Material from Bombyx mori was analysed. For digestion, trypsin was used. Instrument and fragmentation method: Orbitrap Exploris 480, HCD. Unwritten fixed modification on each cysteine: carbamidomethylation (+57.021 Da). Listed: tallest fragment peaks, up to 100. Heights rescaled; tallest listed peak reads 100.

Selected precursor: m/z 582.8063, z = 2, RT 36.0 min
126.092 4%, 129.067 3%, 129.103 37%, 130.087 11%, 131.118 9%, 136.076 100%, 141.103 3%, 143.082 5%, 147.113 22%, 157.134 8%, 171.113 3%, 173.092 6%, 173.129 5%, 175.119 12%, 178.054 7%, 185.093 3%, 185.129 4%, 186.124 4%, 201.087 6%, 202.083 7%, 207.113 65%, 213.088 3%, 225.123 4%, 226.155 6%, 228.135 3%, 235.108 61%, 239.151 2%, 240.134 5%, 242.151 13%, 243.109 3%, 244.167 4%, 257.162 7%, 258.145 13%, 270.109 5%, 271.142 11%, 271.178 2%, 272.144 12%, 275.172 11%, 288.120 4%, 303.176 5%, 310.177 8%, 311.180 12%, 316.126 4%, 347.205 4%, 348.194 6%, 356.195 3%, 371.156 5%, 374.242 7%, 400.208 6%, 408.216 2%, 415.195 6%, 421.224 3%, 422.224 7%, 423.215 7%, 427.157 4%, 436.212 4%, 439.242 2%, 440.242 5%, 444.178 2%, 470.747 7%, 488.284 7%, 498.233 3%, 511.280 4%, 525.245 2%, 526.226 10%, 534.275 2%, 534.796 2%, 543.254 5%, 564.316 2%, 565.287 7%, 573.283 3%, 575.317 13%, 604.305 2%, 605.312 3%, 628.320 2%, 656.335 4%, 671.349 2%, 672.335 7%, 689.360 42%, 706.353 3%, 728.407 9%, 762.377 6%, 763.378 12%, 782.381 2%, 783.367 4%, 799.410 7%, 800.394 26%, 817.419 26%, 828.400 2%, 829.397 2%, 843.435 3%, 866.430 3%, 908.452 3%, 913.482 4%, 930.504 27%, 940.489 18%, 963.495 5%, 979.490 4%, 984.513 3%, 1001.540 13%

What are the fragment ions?
136.076 -> immonium Y; 207.113 -> a2; 235.108 -> b2; 689.360 -> y6; 129.103 -> y1-H2O; 930.504 -> y8; 817.419 -> y7; 800.394 -> y7-NH3; 147.113 -> y1; 575.317 -> y5; 258.145 -> y2-NH3; 1001.540 -> y9; 242.151 -> internal-LQ; 130.087 -> y1-NH3; 275.172 -> y2; 157.134 -> internal-AL-CO; 257.162 -> y2-H2O; 799.410 -> y7-H2O; 672.335 -> y6-NH3; 374.242 -> y3; 202.083 -> internal-NS; 488.284 -> y4; 415.195 -> internal-NSNV; 348.194 -> b3; 400.208 -> y7-H2O(2+); 913.482 -> y8-NH3; 185.129 -> internal-AL; 316.126 -> internal-NSN; 984.513 -> y9-NH3; 243.109 -> internal-QN; 228.135 -> internal-VQ; 356.195 -> internal-LQN; 671.349 -> y6-H2O

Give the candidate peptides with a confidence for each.
YALQNSNVQK (0.99)

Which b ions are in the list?
b2 and b3.